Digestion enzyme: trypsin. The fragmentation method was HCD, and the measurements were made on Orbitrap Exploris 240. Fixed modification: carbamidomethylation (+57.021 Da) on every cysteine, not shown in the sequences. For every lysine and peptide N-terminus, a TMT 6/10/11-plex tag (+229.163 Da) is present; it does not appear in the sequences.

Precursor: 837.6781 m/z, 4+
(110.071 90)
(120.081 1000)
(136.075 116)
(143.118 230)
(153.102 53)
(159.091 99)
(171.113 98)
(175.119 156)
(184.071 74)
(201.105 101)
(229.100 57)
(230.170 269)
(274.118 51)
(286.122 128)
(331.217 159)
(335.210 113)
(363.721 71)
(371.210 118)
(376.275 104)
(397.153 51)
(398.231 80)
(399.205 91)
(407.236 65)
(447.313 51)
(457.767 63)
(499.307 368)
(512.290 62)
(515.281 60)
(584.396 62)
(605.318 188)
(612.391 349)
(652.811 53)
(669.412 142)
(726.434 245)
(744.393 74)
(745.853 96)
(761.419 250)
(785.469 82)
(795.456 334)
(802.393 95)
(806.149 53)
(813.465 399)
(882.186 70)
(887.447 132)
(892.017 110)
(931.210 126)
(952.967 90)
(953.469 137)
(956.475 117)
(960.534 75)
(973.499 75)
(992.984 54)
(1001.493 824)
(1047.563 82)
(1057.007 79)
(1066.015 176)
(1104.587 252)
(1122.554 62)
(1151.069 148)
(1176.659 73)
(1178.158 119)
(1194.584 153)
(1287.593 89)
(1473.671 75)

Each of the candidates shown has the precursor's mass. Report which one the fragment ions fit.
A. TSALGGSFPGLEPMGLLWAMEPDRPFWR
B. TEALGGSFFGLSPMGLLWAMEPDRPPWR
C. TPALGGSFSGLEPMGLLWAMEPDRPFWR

TPALGGSFSGLEPMGLLWAMEPDRPFWR, labeled C.

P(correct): 99%
Annotation: 120.081 [immonium F], 143.118 [int. LG-CO], 159.091 [immonium W], 171.113 [int. LG], 175.119 [y1], 201.105 [int. PM-CO], 229.100 [int. PM], 230.170 [tag ion], 286.122 [int. PMG], 331.217 [b1], 371.210 [int. LWA], 399.205 [int. PMGL], 499.307 [b3], 512.290 [int. PMGLL], 584.396 [a4], 605.318 [y4], 612.391 [b4], 652.811 [y10 2+], 669.412 [b5], 726.434 [b6], 744.393 [y5-NH3], 745.853 [y11 2+], 761.419 [y5], 785.469 [a7], 795.456 [b7-H2O], 802.393 [y12 2+], 813.465 [b7], 887.447 [y14 2+], 952.967 [y15 2+], 953.469 [y15 2+ iso1], 956.475 [y7-NH3], 960.534 [b8], 973.499 [y7], 992.984 [y16-NH3 2+], 1001.493 [y16 2+], 1047.563 [b9], 1057.007 [y17-H2O 2+], 1066.015 [y17 2+], 1104.587 [b10], 1122.554 [y18 2+], 1151.069 [y19 2+], 1194.584 [y20 2+], 1287.593 [y10-NH3], 1473.671 [y11-NH3]